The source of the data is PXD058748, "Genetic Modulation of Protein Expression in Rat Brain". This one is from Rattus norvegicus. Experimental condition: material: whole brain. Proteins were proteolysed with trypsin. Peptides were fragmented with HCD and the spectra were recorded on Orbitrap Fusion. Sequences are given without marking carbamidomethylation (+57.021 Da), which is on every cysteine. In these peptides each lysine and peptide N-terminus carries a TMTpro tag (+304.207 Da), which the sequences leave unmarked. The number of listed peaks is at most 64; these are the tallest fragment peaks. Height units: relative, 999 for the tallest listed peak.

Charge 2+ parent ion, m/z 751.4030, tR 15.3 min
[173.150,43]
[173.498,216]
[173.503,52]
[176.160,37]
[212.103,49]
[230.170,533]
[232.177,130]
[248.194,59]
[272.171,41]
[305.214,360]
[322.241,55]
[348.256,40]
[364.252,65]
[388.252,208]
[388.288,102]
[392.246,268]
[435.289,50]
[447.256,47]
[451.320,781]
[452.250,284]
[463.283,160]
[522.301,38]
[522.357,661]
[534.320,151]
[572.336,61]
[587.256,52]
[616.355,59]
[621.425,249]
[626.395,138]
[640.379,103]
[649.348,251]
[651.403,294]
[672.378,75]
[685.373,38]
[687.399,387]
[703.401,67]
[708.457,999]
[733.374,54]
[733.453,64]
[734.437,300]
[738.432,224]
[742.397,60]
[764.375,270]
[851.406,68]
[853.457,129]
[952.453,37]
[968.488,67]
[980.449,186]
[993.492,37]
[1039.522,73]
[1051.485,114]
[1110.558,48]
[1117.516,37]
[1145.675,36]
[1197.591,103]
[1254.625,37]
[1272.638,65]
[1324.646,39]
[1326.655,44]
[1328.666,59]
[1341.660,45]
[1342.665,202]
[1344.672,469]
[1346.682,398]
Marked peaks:
451.320 y1
522.357 y2
651.403 y3
738.432 y4
853.457 y5
968.488 y6
1039.522 y7
1110.558 y8
392.246 b1
463.283 b2
534.320 b3
649.348 b4
764.375 b5
851.406 b6
980.449 b7
1051.485 b8
364.252 a1
435.289 a2
952.453 a7
742.397 p-H2O(2+)
305.214 cleaved tag
Matches:
- SAADDSEAK [near certain, 99%]
Modified residues: only the fixed ones
Chemical formula: C50[13C]14H106N12[15N]4O24
Precursor mass error: -0.2 ppm
Share of listed intensity explained: 41%
Protein: Nucleoprotein TPR (Tpr, F1MA98)
Protein positions: 291-299
Neutral mass: 1500.791 Da